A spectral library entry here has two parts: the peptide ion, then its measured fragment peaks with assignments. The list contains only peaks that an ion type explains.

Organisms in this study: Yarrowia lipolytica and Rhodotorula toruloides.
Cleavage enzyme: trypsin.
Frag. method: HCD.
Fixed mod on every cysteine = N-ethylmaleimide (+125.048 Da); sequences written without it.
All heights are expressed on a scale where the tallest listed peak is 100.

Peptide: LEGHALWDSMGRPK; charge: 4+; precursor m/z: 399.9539
110.070 (rel. int. 11) <imm. H> / 129.101 (rel. int. 4) <y1-H2O> / 159.091 (rel. int. 37) <imm. W> / 167.092 (rel. int. 4) <int GH-CO> / 175.070 (rel. int. 4) <int DS-CO>
195.087 (rel. int. 10) <int GH> / 203.066 (rel. int. 3) <int DS> / 209.102 (rel. int. 4) <int HA> / 214.129 (rel. int. 7) <int GR> / 215.138 (rel. int. 17) <a2>
219.109 (rel. int. 3) <b4++> / 226.154 (rel. int. 3) <y2-H2O> / 243.133 (rel. int. 5) <b2> / 244.164 (rel. int. 8) <y2> / 266.124 (rel. int. 10) <int GHA>
294.667 (rel. int. 9) <y5++> / 302.113 (rel. int. 5) <int WD> / 306.119 (rel. int. 9) <int EGH-H2O> / 324.130 (rel. int. 11) <int EGH> / 338.183 (rel. int. 17) <y6++>
345.170 (rel. int. 3) <int MGR> / 379.208 (rel. int. 6) <int GHAL> / 386.691 (rel. int. 4) <y7-H2O++> / 395.167 (rel. int. 17) <int EGHA> / 395.696 (rel. int. 9) <y7++>
409.219 (rel. int. 3) <a4> / 432.203 (rel. int. 5) <int SMGR> / 433.220 (rel. int. 7) <y11+++> / 437.213 (rel. int. 5) <b4> / 439.278 (rel. int. 3) <y4-H2O>
440.261 (rel. int. 6) <y4-NH3> / 452.226 (rel. int. 8) <y12+++> / 457.288 (rel. int. 100) <y4> / 461.725 (rel. int. 3) <b8++> / 488.736 (rel. int. 11) <y8++>
489.238 (rel. int. 14) <y8++ iso1> / 495.239 (rel. int. 6) <y13+++> / 508.251 (rel. int. 28) <b5> / 545.279 (rel. int. 4) <y9++> / 571.306 (rel. int. 3) <y5-NH3>
580.799 (rel. int. 7) <y10++> / 588.328 (rel. int. 44) <y5> / 621.335 (rel. int. 4) <b6> / 640.321 (rel. int. 3) <y11-H2O++> / 649.325 (rel. int. 3) <y11++>
657.352 (rel. int. 5) <y6-H2O> / 658.331 (rel. int. 4) <y6-NH3> / 675.360 (rel. int. 51) <y6> / 772.377 (rel. int. 7) <y7-H2O> / 773.359 (rel. int. 3) <y7-NH3>
790.387 (rel. int. 39) <y7> / 922.443 (rel. int. 3) <b8> / 976.467 (rel. int. 5) <y8>
Chance of being right: 0.99